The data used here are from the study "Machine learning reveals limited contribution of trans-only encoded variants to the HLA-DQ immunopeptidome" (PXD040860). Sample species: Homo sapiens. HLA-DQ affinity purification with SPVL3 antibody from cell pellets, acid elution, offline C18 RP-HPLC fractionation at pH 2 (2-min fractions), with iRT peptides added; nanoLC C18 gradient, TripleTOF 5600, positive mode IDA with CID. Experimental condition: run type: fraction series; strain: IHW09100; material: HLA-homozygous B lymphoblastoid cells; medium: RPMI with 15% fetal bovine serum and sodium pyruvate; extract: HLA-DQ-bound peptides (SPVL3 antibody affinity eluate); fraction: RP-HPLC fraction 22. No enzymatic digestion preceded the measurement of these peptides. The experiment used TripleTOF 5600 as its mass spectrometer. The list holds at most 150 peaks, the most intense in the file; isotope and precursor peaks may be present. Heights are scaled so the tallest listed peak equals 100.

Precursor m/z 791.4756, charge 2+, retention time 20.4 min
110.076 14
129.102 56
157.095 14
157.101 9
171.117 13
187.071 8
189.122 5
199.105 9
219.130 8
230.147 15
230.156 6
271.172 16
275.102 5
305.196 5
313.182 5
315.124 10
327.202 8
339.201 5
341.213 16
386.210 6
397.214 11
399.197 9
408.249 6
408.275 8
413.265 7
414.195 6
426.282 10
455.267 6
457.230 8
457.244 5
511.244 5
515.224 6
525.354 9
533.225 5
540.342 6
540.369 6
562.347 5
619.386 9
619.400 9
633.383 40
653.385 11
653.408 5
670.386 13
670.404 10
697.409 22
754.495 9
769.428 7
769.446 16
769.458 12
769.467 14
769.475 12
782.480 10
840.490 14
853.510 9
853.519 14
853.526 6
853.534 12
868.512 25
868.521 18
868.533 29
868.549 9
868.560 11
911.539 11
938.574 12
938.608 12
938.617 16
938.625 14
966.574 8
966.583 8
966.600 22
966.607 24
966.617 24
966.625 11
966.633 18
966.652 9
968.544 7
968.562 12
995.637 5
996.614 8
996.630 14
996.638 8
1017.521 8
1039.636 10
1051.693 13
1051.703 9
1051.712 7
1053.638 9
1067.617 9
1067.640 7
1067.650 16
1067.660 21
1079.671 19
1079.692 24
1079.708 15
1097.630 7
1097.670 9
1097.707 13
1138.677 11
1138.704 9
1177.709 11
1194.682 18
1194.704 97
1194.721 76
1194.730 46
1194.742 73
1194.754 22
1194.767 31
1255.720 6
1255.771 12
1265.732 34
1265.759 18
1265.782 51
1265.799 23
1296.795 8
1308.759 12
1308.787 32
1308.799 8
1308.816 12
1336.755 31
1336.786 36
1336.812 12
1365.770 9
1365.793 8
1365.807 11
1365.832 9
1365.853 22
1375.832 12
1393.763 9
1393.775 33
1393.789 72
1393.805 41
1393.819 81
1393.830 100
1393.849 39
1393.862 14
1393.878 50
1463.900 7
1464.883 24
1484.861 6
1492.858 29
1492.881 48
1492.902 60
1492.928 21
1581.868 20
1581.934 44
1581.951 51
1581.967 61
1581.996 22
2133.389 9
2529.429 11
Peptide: PTKVVRTALLDAAGVA
ID confidence: 99%
PTMs: none
Calculated mass: 1580.9250 Da
Precursor error: +7.4 ppm
Bonds covered: 12 of 15
Observed mass: 1580.937 Da
Order not fixed by the main ion series: V4-T7
Peak labels:
171.12	a2+
189.12	y2+
199.11	b2+
315.12	internal-DAAG
327.20	b3+
540.34	b10++
633.38	b12++
697.41	b14++
754.50	a7+
782.48	b7+
853.52	b8+
938.62	a9+
966.61	b9+
1051.70	a10+
1079.69	b10+
1138.68	y12-H2O+
1177.71	b11-NH3+
1194.72	b11+
1255.72	y13+
1265.76	b12+
1308.80	a13+
1336.79	b13+
1365.83	y14-H2O+
1393.82	b14+
1464.88	a15+
1484.86	y15+
1492.88	b15+
1581.93	precursor+